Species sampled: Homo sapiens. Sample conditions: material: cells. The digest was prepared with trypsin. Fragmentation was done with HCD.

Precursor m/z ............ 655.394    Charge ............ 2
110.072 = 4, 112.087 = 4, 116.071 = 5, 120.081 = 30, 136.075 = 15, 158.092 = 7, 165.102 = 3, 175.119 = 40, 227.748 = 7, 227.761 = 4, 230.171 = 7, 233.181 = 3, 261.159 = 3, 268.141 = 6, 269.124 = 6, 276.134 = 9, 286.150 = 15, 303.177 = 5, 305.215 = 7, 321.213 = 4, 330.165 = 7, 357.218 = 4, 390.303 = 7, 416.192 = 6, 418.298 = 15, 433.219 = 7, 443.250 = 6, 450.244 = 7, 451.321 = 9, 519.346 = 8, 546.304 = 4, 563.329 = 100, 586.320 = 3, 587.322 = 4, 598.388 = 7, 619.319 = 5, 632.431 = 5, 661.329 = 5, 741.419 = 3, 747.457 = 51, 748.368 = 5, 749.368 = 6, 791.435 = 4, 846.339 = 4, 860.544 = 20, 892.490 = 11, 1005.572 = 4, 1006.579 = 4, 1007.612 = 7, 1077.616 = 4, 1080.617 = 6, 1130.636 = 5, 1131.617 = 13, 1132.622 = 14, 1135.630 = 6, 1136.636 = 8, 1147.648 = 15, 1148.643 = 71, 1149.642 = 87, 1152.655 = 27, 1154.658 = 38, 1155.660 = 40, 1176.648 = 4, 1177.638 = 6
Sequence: [+304.2071]-LTLDLFQR
Posterior probability: 99%
Next best: none
PTMs: a TMTpro tag on the N-terminus
Chemical formula: C54[13C]7H101N13[15N]2O16
Backbone bonds with an ion: 7 of 7
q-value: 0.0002
Protein: Protein TANC1 (TANC1, Q9C0D5)
Position in protein: 709-716
Organism: Homo sapiens
Stretches of unproven order: none
Marked peaks: 563.329 [y(4)+], 747.457 [b(4)+], 175.119 [y(1)+], 120.081 [immonium F], 860.544 [b(5)+], 286.150 [y(2)-NH3+], 418.298 [b(1)+], 892.490 [y(7)+], 276.134 [FQ internal], 519.346 [b(2)+], 158.092 [y(1)-NH3+], 450.244 [y(3)+], 390.303 [a(1)+], 433.219 [y(3)-NH3+], 1007.612 [b(6)+], 330.165 [TLD internal], 305.215 [tag ion], 443.250 [TLDL internal], 661.329 [y(5)-NH3+], 303.177 [y(2)+], 632.431 [b(3)+], 112.087 [immonium R-NH3], 791.435 [y(6)+], 546.304 [y(4)-NH3+], 261.159 [LF internal]